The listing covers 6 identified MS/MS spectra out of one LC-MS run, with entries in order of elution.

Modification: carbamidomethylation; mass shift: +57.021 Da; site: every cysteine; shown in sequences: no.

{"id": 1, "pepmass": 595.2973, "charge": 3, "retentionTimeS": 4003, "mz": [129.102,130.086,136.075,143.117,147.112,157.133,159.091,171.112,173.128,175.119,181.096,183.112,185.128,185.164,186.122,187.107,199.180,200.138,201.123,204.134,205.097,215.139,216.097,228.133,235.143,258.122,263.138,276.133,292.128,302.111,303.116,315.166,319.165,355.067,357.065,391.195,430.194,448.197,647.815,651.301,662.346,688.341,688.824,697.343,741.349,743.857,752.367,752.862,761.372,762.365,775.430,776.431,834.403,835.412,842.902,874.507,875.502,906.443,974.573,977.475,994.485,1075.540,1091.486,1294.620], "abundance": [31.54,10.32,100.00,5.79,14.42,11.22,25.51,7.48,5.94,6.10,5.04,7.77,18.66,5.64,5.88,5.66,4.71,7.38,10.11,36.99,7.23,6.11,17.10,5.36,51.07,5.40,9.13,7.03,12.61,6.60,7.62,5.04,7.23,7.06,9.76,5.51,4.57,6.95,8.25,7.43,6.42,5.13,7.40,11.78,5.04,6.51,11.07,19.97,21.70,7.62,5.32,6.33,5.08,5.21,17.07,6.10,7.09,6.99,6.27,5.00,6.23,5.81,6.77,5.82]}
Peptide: VYQVNWFRKDEN[+0.9840]GK
ID confidence: very strong, 99%
Not ruled out: n/a
Mods: deamidation on N12
Calculated monoisotopic mass: 1782.8689 Da
Stretches of unproven order: N5-W6, F7-D10
Identified fragments:
- y1+, 147.112
- y2+, 204.134
- y3+, 319.165
- y4+, 448.197
- y8+, 994.485
- y10+, 1294.620
- y10++, 647.815
- y11++, 697.343
- y12++, 761.372
- y13++, 842.902
- b2+, 263.138
- b3+, 391.195
- y1-H2O+, 129.102
- y1-NH3+, 130.086
- y2-H2O+, 186.122
- y2-NH3+, 187.107
- y4-H2O+, 430.194
- y8-NH3+, 977.475
- y11-H2O++, 688.341
- y11-NH3++, 688.824
- y12-H2O++, 752.367
- y12-NH3++, 752.862
- b8-H2O+, 1075.540
- a2+, 235.143
- internal QV-CO, 200.138
- internal QV, 228.133
- internal YQ, 292.128
- immonium Y, 136.075
- immonium W, 159.091

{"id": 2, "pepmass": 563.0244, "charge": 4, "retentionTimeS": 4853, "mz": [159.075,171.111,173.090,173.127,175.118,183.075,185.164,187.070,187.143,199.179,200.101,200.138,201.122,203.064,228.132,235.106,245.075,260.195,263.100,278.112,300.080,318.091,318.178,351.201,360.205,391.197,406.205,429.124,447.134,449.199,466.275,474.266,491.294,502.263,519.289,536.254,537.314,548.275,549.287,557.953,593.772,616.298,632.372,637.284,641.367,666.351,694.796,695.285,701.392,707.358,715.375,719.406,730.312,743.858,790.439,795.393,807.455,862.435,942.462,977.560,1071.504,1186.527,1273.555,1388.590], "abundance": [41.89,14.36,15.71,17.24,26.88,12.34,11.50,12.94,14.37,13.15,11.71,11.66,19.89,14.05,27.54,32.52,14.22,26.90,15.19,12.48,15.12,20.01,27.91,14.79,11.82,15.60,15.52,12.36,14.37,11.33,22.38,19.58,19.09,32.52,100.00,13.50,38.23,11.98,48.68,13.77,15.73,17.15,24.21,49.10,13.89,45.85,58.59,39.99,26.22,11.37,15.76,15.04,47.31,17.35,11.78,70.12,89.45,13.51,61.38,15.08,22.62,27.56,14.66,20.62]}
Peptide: KYNLISAAN[+0.9840]SDEFEEAYRK
ID confidence: strong, 90%
Not ruled out: n/a
Mods: deamidation on N9
Calculated monoisotopic mass: 2248.0648 Da
Stretches of unproven order: K1-N3, Y17-K19
Identified fragments:
- y3+, 466.275
- y4+, 537.314
- y5+, 666.351
- y6+, 795.393
- y7+, 942.462
- y8+, 1071.504
- y8++, 536.254
- y9+, 1186.527
- y9++, 593.772
- y10+, 1273.555
- y10++, 637.284
- y11+, 1388.590
- y11++, 694.796
- y12++, 730.312
- b3+, 406.205
- b4+, 519.289
- b5+, 632.372
- b6+, 719.406
- b6++, 360.205
- b7+, 790.439
- b4-NH3+, 502.263
- b6-H2O+, 701.392
- b6-H2O++, 351.201
- a4+, 491.294
- internal SA, 159.075
- internal IS-CO, 173.127
- internal AN[+0.9840], 187.070
- internal NL-CO, 200.138
- internal IS, 201.122
- internal N[+0.9840]S, 203.064
- internal NL, 228.132
- internal AY, 235.106
- internal DE, 245.075
- internal YN, 278.112
- internal N[+0.9840]SD-H2O, 300.080
- internal N[+0.9840]SD, 318.091
- internal YNL, 391.197
- internal N[+0.9840]SDE, 447.134

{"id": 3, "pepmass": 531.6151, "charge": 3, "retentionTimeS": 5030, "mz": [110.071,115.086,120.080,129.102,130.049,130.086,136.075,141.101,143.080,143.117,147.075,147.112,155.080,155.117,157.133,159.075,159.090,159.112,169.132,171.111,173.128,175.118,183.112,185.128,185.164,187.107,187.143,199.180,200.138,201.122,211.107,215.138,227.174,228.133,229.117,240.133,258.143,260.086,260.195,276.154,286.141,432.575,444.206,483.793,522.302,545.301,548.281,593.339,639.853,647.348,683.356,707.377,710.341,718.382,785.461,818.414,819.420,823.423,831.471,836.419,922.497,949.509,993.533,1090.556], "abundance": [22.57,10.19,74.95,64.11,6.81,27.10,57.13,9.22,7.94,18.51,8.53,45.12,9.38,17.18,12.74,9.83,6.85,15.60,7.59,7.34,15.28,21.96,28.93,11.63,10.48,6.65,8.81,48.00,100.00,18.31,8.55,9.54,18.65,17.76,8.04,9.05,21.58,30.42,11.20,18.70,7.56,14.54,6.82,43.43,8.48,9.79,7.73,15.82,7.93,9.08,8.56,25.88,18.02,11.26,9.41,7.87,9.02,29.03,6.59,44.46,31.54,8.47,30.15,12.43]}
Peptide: NLSGDLAVIYRN[+0.9840]EK
ID confidence: very strong, 98%
Not ruled out: n/a
Mods: deamidation on N12
Calculated monoisotopic mass: 1591.8206 Da
Stretches of unproven order: N1-L2, S3-L6, Y10-N12
Identified fragments:
- y1+, 147.112
- y2+, 276.154
- y5+, 710.341
- y6+, 823.423
- y7+, 922.497
- y8+, 993.533
- y12++, 683.356
- b2+, 228.133
- y1-H2O+, 129.102
- y1-NH3+, 130.086
- y2-H2O+, 258.143
- y9-NH3++, 545.301
- b2-NH3+, 211.107
- a2+, 200.138
- internal SGD, 260.086
- internal GDL, 286.141
- internal IYRN[+0.9840], 548.281
- immonium Y, 136.075

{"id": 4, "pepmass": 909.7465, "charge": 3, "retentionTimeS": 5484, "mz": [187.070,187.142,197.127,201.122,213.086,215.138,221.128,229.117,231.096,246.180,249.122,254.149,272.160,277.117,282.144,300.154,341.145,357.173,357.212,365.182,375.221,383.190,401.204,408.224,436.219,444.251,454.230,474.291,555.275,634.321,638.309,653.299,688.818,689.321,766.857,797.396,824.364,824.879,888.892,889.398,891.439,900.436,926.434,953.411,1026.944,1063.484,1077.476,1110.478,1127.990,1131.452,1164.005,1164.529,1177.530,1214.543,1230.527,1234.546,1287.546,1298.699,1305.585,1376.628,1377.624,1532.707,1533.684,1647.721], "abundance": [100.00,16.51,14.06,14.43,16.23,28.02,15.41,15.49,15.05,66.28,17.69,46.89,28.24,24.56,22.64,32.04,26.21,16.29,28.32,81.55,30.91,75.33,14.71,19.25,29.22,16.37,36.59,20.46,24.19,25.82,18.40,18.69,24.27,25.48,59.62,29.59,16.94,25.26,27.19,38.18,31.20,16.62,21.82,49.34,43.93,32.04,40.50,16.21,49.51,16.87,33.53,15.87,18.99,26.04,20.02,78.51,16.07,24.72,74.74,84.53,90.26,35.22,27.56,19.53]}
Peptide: EGLTATTFEEDGVAAGNHEYCVEVK selected as M+1
ID confidence: very strong, 99%
Not ruled out: n/a
Mods: only the fixed ones
Calculated monoisotopic mass: 2725.2177 Da
Stretches of unproven order: E1-G2, G12-V13, V24-K25
Identified fragments:
- y2+, 246.180
- y3+, 375.221
- y4+, 474.291
- y5+, 634.321
- y6+, 797.396
- y7+, 926.434
- y8+, 1063.484
- y9+, 1177.530
- y10+, 1234.546
- y11+, 1305.585
- y11++, 653.299
- y12+, 1376.628
- y12++, 688.818
- y14+, 1532.707
- y14++, 766.857
- y15+, 1647.721
- y15++, 824.364
- y16++, 888.892
- y17++, 953.411
- y18++, 1026.944
- y19++, 1077.476
- y20++, 1127.990
- b2+, 187.070
- b3+, 300.154
- b4+, 401.204
- y3-H2O+, 357.212
- b3-H2O+, 282.144
- b4-H2O+, 383.190
- b5-H2O+, 454.230
- b6-H2O+, 555.275
- a3+, 272.160
- internal LT-CO, 187.142
- internal LT-H2O, 197.127
- internal VE-CO, 201.122
- internal LT, 215.138
- internal TF-CO, 221.128
- internal VE, 229.117
- internal TF, 249.122
- internal FE, 277.117
- y12++ 13C, 689.321
- y16++ 13C, 889.398
- y12+ 13C, 1377.624

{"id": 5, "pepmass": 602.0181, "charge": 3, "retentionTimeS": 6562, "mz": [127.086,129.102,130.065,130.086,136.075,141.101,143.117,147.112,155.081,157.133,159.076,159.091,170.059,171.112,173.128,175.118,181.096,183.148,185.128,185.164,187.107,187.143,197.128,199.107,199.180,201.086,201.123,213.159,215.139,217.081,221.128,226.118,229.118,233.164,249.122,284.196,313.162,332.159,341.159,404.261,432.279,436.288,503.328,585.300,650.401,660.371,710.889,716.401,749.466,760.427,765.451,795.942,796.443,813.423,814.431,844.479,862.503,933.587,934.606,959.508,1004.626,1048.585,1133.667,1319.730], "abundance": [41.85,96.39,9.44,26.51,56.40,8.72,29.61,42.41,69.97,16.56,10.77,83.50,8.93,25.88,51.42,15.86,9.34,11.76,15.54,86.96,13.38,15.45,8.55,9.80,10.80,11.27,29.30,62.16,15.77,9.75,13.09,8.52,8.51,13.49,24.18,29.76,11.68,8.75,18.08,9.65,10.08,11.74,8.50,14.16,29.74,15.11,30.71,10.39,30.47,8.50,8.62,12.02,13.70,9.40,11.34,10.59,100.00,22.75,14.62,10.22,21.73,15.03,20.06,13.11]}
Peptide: VLAVTDAEAAIVFVRTK selected as M+1
ID confidence: very strong, 99%
Not ruled out: n/a
Mods: none
Calculated monoisotopic mass: 1802.0302 Da
Stretches of unproven order: V1-L2, D6-A7, A10-I11, R15-T16
Identified fragments:
- y1+, 147.112
- y3+, 404.261
- y4+, 503.328
- y5+, 650.401
- y6+, 749.466
- y8+, 933.587
- y9+, 1004.626
- y10+, 1133.667
- y12+, 1319.730
- y12++, 660.371
- y13++, 710.889
- y14++, 760.427
- y15++, 795.942
- b2+, 213.159
- b3+, 284.196
- y1-H2O+, 129.102
- y1-NH3+, 130.086
- a2+, 185.164
- y15++ 13C, 796.443

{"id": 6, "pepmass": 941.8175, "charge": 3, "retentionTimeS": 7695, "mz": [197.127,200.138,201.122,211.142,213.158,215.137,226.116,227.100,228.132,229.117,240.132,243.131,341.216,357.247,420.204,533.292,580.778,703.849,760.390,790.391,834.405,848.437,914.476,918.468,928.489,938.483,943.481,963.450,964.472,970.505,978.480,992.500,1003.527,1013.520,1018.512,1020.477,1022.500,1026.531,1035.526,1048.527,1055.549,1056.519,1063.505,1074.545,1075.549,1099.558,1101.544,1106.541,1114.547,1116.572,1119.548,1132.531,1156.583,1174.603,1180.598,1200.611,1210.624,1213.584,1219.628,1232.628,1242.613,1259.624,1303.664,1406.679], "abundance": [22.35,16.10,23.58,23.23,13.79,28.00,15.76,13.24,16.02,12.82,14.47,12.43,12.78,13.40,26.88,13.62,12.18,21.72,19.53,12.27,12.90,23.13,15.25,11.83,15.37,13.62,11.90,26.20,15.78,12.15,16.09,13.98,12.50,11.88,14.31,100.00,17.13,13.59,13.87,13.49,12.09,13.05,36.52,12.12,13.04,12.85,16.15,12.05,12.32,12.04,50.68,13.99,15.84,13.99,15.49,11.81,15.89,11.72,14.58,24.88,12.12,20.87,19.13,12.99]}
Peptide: KYN[+0.9840]DGLAASAAPVFLALVGDTDVISGEK selected as M+1
ID confidence: strong, 90%
Not ruled out: n/a
Mods: deamidation on N3
Calculated monoisotopic mass: 2821.4386 Da
Stretches of unproven order: K1-A8, S9-A11, T21-V23, S25-K28
Identified fragments:
- y4+, 420.204
- y5+, 533.292
- y8+, 848.437
- y9+, 963.450
- y10+, 1020.477
- y11+, 1119.548
- y12+, 1232.628
- y13+, 1303.664
- b8+, 834.405
- b11+, 1063.505
- b12++, 580.778
- b13+, 1259.624
- b14+, 1406.679
- b14++, 703.849
- b15++, 760.390
- y11-H2O+, 1101.544
- b13-NH3+, 1242.613
- internal AAP, 240.132
- internal ALVG, 341.216

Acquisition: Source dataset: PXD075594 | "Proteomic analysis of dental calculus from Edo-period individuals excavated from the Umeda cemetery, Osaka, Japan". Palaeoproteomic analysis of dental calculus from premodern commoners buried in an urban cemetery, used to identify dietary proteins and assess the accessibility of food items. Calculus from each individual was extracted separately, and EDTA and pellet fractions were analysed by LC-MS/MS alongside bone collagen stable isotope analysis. Calculus (<10 mg) decalcified with EDTA (Tryps-IN protocol); EDTA supernatant and washed pellet fractions digested with trypsin and Lys-C, C18 StageTip cleanup; LC-MS/MS on Orbitrap Q Exactive Plus. Experimental condition: organism: Homo sapiens; material: dental calculus (archaeological). The proteins underwent trypsin digestion. Instrument and fragmentation method: Q Exactive Plus, HCD.